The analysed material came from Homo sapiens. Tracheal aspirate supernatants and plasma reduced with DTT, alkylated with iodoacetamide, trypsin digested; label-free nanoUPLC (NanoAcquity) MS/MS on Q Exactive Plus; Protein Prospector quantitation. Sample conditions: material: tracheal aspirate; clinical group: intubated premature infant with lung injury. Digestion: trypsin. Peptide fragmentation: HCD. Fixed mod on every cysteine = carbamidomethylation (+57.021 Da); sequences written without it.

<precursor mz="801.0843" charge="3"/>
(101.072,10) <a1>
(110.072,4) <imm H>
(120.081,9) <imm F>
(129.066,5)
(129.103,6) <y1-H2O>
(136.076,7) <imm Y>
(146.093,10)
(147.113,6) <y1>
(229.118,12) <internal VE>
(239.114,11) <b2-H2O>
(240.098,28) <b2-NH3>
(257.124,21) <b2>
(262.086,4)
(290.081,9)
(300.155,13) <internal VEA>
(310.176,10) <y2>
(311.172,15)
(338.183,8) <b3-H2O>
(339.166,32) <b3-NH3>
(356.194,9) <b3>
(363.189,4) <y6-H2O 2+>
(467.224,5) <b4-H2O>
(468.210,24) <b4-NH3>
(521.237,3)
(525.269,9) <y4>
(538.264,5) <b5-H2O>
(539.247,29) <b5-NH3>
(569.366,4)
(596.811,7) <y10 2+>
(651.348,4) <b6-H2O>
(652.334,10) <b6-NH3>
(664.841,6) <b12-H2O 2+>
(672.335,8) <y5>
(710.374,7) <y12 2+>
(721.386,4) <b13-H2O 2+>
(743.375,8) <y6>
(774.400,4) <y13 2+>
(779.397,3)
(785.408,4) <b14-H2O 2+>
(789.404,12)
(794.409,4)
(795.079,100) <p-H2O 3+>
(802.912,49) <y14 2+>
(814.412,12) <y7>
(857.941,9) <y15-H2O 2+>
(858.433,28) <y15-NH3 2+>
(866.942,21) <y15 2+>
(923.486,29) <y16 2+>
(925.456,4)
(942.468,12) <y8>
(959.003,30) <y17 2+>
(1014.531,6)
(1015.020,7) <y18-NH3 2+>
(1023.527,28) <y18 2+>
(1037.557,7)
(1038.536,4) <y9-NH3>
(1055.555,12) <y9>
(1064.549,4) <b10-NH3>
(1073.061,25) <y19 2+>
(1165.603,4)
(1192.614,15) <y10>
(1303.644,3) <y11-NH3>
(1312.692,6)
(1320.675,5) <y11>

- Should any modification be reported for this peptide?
  No modifications to list.

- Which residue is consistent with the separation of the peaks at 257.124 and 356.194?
  Gap: 99.070 | Match: valine (V) | Residue mass: 99.068

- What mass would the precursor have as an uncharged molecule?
  Neutral mass = 3 × (m/z − 1.00728) = 2400.231 Da.

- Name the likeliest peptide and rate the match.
  1. QQVEALQGQVQHLQAAFSQYK: very strong, 99%

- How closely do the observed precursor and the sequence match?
  +5.2 ppm, based on a calculated m/z of 801.0801.

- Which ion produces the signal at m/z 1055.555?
  m/z 1055.555 is assigned as y9, that is, the last 9 residues (LQAAFSQYK), charge 1+.